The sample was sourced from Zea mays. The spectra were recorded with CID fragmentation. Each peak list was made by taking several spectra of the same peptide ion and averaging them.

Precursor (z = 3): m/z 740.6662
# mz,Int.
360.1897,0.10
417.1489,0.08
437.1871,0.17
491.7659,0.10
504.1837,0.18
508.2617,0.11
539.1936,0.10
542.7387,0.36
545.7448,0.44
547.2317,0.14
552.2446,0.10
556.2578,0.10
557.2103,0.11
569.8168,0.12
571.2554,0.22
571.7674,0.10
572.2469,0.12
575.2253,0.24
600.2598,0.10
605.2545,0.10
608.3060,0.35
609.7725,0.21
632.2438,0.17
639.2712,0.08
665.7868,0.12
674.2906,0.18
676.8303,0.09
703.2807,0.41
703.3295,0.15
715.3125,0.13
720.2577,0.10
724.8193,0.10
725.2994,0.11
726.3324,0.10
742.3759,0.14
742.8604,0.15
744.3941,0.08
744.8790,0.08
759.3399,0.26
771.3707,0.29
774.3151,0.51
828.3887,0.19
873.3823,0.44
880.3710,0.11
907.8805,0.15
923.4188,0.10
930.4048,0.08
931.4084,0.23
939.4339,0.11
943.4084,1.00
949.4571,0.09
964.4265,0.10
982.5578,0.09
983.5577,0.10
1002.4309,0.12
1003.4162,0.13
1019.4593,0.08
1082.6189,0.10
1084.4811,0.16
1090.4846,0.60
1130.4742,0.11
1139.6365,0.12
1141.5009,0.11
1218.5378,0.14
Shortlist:
  SSAEEAGAAVEQFN(+0.98)GYTFQGR, 99%
Theoretical neutral mass: 2218.9767 Da | Share of listed intensity explained: 57% | Bond coverage: 14 of 20 | Stretches of unproven order: S1-E4, T17-F18, Q19-R21
Peak assignments: y8 (943.4084), y9 (1090.4846), b9 (774.3151), b10 (873.3823), y9(2+) (545.7448), b8 (703.2807), y5 (608.3060), y6 (771.3707), y13(2+) (759.3399), b6 (575.2253), y10(2+) (609.7725), y7 (828.3887), y11(2+) (674.2906), b5 (504.1837), b7 (632.2438), y10 (1218.5378), a6 (547.2317), y12-NH3(2+) (715.3125), y11-NH3(2+) (665.7868), b11 (1002.4309), b12 (1130.4742), b6-H2O (557.2103), y3 (360.1897), y17(2+) (923.4188)